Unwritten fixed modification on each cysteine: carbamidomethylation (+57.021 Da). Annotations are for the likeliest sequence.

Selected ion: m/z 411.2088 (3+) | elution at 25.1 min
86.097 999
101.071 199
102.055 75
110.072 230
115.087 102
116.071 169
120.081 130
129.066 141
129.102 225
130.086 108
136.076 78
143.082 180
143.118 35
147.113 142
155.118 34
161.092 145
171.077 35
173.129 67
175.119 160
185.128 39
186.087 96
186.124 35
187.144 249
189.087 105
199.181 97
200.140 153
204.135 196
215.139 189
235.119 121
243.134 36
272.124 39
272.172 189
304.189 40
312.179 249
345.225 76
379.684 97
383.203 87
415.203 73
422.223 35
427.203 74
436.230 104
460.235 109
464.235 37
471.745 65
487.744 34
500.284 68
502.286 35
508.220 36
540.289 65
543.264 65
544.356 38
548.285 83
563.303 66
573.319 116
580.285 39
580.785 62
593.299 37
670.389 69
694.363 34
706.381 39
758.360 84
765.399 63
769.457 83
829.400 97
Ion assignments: immonium L/I 86.097; immonium H 110.072; a2 161.092; b2-18 171.077; y1 175.119; b2 189.087; b3-18 272.124; y2 312.179; y6(2+) 379.684; y7-64(2+) 383.203; y7(2+) 415.203; y3 427.203; y8(2+) 471.745; y4 540.289; y6-64 694.363; y6 758.360; y7-64 765.399; y7 829.400
Suggested sequence: STTLAAM[+15.9949]LDHR (confidence 99%)
Mods: oxidation on M7
Chemical formula: C50H86N16O18S
Theoretical neutral mass: 1230.6027 Da
Error: +1.5 ppm
Bonds covered: 8 of 10
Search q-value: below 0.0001
From protein: PilT/PilU family type 4a pilus ATPase (pilU, Q0K743)
Position in protein: 145-155

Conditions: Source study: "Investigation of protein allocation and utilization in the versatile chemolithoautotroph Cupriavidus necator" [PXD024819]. In terms of species, the sample is from Cupriavidus necator H16. Experimental condition: strain: H16 (DSM 428); genome: GCA_000009285.2; material: whole cells; setting: chemostat steady state; medium: minimal medium, ammonium limitation (fructose carbon source); dilution rate: 0.25 per hour. The digesting enzyme was trypsin. For these measurements the instrument was Q Exactive HF and fragmentation was done by HCD.